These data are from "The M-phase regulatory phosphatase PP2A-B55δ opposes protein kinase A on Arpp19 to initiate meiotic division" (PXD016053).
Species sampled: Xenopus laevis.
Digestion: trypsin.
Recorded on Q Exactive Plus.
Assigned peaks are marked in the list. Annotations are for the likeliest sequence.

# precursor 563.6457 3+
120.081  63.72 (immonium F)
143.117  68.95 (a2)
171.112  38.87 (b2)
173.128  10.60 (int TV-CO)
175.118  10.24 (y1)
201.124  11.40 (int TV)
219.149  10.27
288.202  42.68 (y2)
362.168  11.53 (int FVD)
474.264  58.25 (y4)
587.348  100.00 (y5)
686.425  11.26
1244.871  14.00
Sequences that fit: {"AVFVDLEQTVIGEIR": 0.90}
Chemical formula: C76H125N19O24
Calculated mass: 1687.9145 Da
Precursor error: +0.5 ppm
Backbone bonds with an ion: 5 of 14
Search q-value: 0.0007
Measured neutral mass: 1687.915 Da
Order not shown by the fragments: A1-V2, F3-V10, G12-E13